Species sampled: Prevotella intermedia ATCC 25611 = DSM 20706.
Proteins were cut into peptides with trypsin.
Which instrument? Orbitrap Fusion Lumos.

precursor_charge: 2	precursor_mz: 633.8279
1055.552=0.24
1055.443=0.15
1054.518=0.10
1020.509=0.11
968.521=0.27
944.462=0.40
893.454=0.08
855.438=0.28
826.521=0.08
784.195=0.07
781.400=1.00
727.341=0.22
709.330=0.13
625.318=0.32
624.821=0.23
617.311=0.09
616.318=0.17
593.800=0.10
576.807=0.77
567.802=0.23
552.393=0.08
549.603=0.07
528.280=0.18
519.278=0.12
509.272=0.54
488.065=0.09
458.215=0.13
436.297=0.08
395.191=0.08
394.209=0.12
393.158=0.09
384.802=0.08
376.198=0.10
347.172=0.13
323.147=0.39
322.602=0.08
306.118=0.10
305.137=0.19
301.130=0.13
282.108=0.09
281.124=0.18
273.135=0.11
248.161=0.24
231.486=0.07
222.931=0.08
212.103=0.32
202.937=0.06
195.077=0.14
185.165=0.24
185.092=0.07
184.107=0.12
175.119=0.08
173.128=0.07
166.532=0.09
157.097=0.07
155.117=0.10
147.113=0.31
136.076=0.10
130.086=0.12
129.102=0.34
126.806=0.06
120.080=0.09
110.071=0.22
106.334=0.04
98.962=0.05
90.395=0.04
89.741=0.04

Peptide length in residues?
It contains 10 residues.

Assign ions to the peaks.
147.113 is y1 +K, 248.161 is y2 +T, 509.272 is y4 +NF, 727.341 is y5 +W(diox), 855.438 is y6 +K, 968.521 is y7 +I, 1055.552 is y8 +S, 528.280 is y8^2+, 576.807 is y9^2+ +P, 212.103 is b2 +NP, 129.102 is y1-H2O, 130.086 is y1-NH3, 709.330 is y5-H2O, 519.278 is y8-H2O^2+, 567.802 is y9-H2O^2+, 195.077 is b2-NH3, 281.124 is b3-H2O, 282.108 is b3-NH3, 394.209 is b4-H2O, 395.191 is b4-NH3, 184.107 is a2, 624.821 is p-H2O^2+, 625.318 is p-NH3^2+, 157.097 is int(PS-CO), 185.092 is int(PS), 347.172 is int(KW(diox)), 120.080 is imm. F

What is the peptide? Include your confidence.
#1 NPSIKW(diox)NFTK (90%)